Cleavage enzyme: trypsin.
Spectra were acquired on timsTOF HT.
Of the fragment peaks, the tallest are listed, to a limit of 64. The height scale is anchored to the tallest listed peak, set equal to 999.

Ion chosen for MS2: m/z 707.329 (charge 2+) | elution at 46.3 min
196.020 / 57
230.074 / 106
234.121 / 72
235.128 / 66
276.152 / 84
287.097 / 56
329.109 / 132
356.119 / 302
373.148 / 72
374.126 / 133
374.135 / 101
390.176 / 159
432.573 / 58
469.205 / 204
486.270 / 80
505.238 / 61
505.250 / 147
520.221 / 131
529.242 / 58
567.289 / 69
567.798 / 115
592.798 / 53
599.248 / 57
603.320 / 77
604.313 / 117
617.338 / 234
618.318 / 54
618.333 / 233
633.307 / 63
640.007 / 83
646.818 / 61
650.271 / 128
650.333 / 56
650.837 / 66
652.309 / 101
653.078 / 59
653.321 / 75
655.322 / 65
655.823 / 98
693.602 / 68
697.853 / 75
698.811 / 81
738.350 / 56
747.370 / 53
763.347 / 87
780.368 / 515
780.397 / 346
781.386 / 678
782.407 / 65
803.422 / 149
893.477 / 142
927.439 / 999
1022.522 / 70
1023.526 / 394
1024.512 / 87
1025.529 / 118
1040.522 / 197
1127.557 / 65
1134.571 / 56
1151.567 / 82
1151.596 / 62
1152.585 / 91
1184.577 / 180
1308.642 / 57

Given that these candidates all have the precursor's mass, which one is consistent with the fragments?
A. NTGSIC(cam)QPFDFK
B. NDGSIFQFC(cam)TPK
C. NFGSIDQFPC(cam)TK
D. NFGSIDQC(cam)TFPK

Option B. Compare the matched b and y ions: 2 for A, 11 for B, 3 for C and 2 for D.

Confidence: almost certain
Peak labels: 230.074 = b2 | 287.097 = b3 | 356.119 = b4-H2O | 374.135 = b4 | 469.205 = b5-H2O | 505.238 = y4 | 592.798 = y10 2+ | 652.309 = y5 | 698.811 = prec-NH3 2+ | 763.347 = y6-NH3 | 780.368 = y6 | 927.439 = y7 | 1022.522 = y8-H2O | 1040.522 = y8 | 1127.557 = y9 | 1184.577 = y10